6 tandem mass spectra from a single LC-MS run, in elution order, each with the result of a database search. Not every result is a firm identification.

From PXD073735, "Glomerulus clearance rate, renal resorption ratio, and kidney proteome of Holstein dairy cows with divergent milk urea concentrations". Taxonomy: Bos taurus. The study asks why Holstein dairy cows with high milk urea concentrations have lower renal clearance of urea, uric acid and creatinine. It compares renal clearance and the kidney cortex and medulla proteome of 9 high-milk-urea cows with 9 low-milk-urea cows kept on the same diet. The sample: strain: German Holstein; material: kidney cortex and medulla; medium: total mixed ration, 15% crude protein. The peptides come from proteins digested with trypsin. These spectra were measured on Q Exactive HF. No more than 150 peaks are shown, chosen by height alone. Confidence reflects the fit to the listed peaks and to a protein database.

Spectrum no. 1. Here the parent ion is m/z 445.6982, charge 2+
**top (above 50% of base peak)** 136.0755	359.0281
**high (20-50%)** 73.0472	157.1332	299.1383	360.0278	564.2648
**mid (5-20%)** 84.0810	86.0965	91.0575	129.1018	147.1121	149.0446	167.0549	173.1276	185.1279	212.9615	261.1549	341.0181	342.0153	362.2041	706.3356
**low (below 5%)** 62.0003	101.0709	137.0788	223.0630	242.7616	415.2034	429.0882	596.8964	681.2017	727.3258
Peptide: YYSDTNK
Est. probability: 99%
Other contenders: -
Precursor mass error: +0.1 ppm
Intensity explained: 42%
Residues whose order the peaks leave open: S3-D4
Marked peaks:
147.1121: y1 +K
261.1549: y2 +N
362.2041: y3 +T
564.2648: y5 +SD
727.3258: y6 +Y
129.1018: y1-18
299.1383: a2
84.0810: immonium K-17
136.0755: immonium Y
137.0788: immonium Y iso1

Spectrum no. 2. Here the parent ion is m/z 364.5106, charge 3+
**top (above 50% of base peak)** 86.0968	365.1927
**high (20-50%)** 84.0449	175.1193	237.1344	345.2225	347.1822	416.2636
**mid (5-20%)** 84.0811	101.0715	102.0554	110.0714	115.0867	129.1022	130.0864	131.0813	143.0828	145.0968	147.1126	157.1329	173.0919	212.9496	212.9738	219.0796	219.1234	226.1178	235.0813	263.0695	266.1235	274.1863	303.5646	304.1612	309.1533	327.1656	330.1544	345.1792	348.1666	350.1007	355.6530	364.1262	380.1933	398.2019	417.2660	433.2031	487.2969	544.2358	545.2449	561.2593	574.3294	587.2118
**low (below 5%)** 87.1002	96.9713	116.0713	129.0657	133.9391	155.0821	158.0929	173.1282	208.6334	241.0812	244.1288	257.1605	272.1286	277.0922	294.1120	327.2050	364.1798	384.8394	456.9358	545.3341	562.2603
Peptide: M(ox)DSPASAAAVR
Est. probability: 99%
Other contenders: -
Precursor mass error: +2.1 ppm
Intensity explained: 23%
Residues whose order the peaks leave open: M1-D2, P4-A5
Marked peaks:
175.1193: y1 +R
274.1863: y2 +V
345.2225: y3 +A
416.2636: y4 +A
208.6334: y4^2
487.2969: y5 +A
574.3294: y6 +S
263.0695: b2 +M(ox)D
350.1007: b3 +S
158.0929: y1-17
257.1605: y2-17
587.2118: b6-18
327.1656: int PASA
398.2019: int PASAA
417.2660: y4 iso1

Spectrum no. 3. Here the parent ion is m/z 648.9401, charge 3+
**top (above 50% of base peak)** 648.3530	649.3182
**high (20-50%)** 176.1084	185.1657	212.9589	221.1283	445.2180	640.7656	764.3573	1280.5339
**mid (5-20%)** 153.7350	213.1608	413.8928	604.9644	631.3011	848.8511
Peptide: FTNSNTPSSFNHM(ox)DSDK
Est. probability: 60%
Other contenders: another sequence or form, 40%
Marked peaks:
1280.5339: y11
640.7656: y11^2
848.8511: y15^2
221.1283: a2

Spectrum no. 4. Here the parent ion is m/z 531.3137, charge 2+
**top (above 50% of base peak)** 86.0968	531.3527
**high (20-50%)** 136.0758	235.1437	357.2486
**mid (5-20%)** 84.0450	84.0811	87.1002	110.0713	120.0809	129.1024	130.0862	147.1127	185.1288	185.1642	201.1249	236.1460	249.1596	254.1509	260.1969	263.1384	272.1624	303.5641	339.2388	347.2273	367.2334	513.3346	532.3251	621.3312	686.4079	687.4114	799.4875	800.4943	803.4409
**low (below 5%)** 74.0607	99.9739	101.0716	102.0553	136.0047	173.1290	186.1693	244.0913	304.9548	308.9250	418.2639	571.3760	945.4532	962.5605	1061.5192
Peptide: VYLDLTPIK
Est. probability: 99%
Other contenders: -
Precursor mass error: -3.8 ppm
Intensity explained: 53%
Residues whose order the peaks leave open: L5-T6
Marked peaks:
147.1127: y1 +K
260.1969: y2 +I
357.2486: y3 +P
571.3760: y5 +LT
686.4079: y6 +D
799.4875: y7 +L
962.5605: y8 +Y
263.1384: b2 +VY
129.1024: y1-18
130.0862: y1-17
339.2388: y3-18
235.1437: a2
74.0607: immonium T
84.0811: immonium K-17
86.0968: immonium L/I
136.0758: immonium Y
87.1002: immonium L/I iso1
236.1460: a2 iso1
687.4114: y6 iso1
800.4943: y7 iso1

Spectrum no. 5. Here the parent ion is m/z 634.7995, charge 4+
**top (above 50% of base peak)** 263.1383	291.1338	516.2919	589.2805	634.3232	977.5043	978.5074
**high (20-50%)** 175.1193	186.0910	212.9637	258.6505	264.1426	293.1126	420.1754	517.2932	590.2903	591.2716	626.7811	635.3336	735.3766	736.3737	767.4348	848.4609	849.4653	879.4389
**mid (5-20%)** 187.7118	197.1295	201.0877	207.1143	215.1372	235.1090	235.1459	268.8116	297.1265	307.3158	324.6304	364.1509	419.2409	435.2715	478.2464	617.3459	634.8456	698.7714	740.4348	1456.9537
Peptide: VTYHPDGPEGQAYEIDFTPPFR
Est. probability: 90%
Other contenders: -
Precursor mass error: -0.7 ppm
Intensity explained: 23%
Residues whose order the peaks leave open: V1-Q11, Y13-I15, D16-F17, P20-F21
Marked peaks:
175.1193: y1 +R
419.2409: y3 +PF
516.2919: y4 +P
258.6505: y4^2
617.3459: y5 +T
879.4389: y7 +DF
591.2716: b11^2
626.7811: b12^2 +A
364.1509: int AYE
517.2932: y4 iso1

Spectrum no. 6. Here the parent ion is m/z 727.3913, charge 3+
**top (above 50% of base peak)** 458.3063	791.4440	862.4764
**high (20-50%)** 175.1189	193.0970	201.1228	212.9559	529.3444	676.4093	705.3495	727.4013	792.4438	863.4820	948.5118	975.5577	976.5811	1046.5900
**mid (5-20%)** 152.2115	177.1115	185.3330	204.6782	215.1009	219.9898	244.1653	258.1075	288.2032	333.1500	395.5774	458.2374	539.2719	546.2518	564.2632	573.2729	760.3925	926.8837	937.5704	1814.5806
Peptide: GYTELLTVEQALADFAGLLR
Est. probability: 99%
Other contenders: -
Precursor mass error: -0.2 ppm
Intensity explained: 64%
Residues whose order the peaks leave open: G1-L5, L6-Q10, G17-L18
Marked peaks:
175.1189: y1 +R
288.2032: y2 +L
458.3063: y4 +GL
529.3444: y5 +A
676.4093: y6 +F
791.4440: y7 +D
862.4764: y8 +A
975.5577: y9 +L
1046.5900: y10 +A
564.2632: b5
546.2518: b5-18
760.3925: b7-18
193.0970: a2
201.1228: int TV
258.1075: int EQ
792.4438: y7 iso1
863.4820: y8 iso1